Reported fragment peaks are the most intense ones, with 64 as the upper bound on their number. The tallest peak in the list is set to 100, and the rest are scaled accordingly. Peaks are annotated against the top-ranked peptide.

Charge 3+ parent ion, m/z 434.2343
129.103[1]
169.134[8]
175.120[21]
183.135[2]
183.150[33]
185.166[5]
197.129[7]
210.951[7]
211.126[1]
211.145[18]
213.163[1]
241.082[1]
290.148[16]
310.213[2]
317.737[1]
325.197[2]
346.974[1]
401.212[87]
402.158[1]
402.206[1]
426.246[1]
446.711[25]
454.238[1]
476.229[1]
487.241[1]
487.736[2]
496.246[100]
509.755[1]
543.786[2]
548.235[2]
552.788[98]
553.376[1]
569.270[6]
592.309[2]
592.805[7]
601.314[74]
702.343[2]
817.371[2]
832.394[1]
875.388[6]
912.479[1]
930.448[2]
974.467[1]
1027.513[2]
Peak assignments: y1 +R (175.120) | y2 +D (290.148) | y4 +EE (548.235) | y7(2+) +STR (446.711) | y8(2+) +V (496.246) | y9(2+) +L (552.788) | y10(2+) +P (601.314) | y10(3+) (401.212) | b2 +VP (197.129) | b3 +L (310.213) | y7-NH3 (875.388) | y8-H2O(2+) (487.241) | y8-NH3(2+) (487.736) | y9-H2O(2+) (543.786) | y10-H2O(2+) (592.309) | y10-NH3(2+) (592.805) | a2 (169.134) | internal PL-CO (183.150) | internal LV-CO (185.166) | internal PL (211.145) | internal LV (213.163)
Likeliest peptide: VPLVSTREEDR (99%)
Modified residues: none
Formula: C54H93N17O20
Precursor error: +2.1 ppm
Observed mass: 1299.681 Da
Stretches of unproven order: S5-R7

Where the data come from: The specimen is from Homo sapiens. Protease used: trypsin. Ions fragmented via HCD.